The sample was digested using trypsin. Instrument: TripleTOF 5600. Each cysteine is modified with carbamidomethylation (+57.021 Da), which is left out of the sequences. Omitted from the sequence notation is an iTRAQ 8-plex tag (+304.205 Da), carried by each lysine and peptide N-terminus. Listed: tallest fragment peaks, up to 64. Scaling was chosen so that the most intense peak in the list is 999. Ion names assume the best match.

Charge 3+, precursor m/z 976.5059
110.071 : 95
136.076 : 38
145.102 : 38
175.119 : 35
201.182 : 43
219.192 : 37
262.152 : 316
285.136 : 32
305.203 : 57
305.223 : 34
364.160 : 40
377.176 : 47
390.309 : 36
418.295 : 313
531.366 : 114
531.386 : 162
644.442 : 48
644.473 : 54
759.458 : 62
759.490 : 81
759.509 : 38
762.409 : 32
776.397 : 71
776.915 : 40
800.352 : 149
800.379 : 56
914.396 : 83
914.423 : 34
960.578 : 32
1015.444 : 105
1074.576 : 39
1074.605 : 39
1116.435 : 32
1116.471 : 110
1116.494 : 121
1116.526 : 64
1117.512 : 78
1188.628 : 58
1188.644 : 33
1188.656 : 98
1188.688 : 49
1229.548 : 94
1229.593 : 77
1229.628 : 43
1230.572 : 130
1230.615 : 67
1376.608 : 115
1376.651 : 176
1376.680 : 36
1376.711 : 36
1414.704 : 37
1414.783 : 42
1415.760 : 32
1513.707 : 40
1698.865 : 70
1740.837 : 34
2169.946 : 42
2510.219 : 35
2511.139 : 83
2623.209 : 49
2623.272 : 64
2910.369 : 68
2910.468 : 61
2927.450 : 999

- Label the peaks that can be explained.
  y1 +R: 175.119
y2 +S: 262.152
y3 +D: 377.176
y6 +PYY: 800.352
y7 +N: 914.396
y8 +T: 1015.444
y9 +T: 1116.494
y10 +L: 1229.593
y11 +F: 1376.651
y12 +H: 1513.707
b1 +I: 418.295
b2 +I: 531.386
b3 +I: 644.473
b4 +D: 759.490
b6 +SN: 960.578
b7 +N: 1074.605
b8 +N: 1188.656
b11^2+ +PEH: 776.397
b12 +F: 1698.865
a1: 390.309
precursor: 2927.450
HF internal: 285.136
PEH internal: 364.160
immonium H: 110.071
immonium Y: 136.076

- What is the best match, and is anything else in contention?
  IIIDSNNNPEHFLTTNPYYDSR
Match probability: 0.99